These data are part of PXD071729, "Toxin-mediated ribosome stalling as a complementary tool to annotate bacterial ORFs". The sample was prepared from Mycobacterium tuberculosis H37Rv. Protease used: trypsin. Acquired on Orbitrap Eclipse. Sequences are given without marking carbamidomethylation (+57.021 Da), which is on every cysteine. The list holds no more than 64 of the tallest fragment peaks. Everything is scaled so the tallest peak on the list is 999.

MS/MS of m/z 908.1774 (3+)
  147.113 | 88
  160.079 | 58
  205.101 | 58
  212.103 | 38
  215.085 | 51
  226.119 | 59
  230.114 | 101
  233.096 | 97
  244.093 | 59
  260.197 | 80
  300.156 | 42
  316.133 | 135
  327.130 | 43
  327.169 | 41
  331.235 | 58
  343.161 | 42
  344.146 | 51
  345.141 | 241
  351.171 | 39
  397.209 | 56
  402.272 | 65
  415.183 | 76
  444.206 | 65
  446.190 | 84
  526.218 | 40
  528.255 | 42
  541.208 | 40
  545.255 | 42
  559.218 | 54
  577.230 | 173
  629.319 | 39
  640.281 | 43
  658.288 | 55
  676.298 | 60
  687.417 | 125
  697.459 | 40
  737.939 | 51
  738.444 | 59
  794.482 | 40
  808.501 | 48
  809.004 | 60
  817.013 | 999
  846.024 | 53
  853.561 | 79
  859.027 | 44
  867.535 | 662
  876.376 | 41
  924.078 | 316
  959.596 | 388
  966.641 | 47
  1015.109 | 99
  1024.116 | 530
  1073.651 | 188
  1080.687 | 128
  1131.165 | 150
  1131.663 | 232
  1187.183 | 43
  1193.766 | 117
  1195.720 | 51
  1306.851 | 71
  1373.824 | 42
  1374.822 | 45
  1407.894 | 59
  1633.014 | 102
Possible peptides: {"MTTQDVEAITPQTLINIRPVVAAIK": "almost certain"}
Modified residues: none; Calculated mass: 2721.5099 Da; Error: +0.2 ppm; Backbone bonds with an ion: 19 of 24; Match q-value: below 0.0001; From protein: DNA-directed RNA polymerase subunit beta (rpoB, P9WGY9)
Identified fragments: 817.013 y15(2+), 867.535 y16(2+), 1024.116 y19(2+), 959.596 y18(2+), 924.078 y17(2+), 345.141 int TQD, 1131.663 y21(2+) iso1, 1073.651 y20(2+), 577.230 b5, 1131.165 y21(2+), 316.133 b3-H2O, 1080.687 y10, 1193.766 y11, 1633.014 y15, 230.114 int TQ, 1015.109 y19-H2O(2+), 233.096 b2, 147.113 y1, 446.190 int TTQD, 260.197 y2, 853.561 y8, 415.183 int DVEA, 1306.851 y12, 402.272 y4, 444.206 int TQDV, 676.298 b6, 809.004 y15-NH3(2+) iso1, 1407.894 y13, 226.119 int PQ, 244.093 int QD, 205.101 a2, 331.235 y3, 658.288 b6-H2O, 559.218 b5-H2O, 215.085 b2-H2O, 344.146 int DVE, 808.501 y15-NH3(2+), 966.641 y9, 859.027 y16-NH3(2+), 327.130 int TQD-H2O, 300.156 int VEA, 343.161 int QDV, 876.376 b8, 327.169 int TPQ, 697.459 y7, 212.103 int TQ-H2O